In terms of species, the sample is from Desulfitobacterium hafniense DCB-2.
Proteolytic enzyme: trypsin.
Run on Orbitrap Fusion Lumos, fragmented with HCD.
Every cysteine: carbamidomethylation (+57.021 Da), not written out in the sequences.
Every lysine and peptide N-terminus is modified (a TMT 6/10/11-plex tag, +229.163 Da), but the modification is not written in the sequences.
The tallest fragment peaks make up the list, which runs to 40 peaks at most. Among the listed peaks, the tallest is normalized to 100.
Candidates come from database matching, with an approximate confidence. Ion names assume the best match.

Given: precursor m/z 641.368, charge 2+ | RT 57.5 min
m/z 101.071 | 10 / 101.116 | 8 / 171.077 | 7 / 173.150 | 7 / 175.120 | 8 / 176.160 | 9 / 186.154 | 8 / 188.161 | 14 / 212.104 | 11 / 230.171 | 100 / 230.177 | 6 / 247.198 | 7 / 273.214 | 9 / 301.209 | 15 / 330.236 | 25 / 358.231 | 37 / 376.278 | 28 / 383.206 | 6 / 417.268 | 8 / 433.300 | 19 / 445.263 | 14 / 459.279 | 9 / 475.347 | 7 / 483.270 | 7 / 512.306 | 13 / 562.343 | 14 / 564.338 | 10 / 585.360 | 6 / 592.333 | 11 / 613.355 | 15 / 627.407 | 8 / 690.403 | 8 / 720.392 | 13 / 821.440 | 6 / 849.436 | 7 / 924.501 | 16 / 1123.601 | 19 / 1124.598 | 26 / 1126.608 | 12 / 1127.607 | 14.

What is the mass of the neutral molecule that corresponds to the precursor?
First m/z − 1.00728, then × 2: 1280.721 Da.

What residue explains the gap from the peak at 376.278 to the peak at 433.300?
The gap comes to 57.022. The residue that fits is glycine (G), residue mass 57.021.

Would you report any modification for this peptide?
No modifications to list.

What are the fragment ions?
376.278 [y1] | 433.300 [y2] | 562.343 [y3] | 690.403 [y4] | 924.501 [y6] | 358.231 [b1] | 445.263 [b2] | 592.333 [b3] | 720.392 [b4] | 849.436 [b5] | 330.236 [a1] | 417.268 [a2] | 564.338 [a3] | 821.440 [a5] | 101.071 [Imm-Q] | 230.171 [cleaved tag]

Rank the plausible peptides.
QSFQEGK, probability 99%

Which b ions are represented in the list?
b1, b2, b3, b4 and b5.

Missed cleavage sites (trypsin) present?
Count: 0.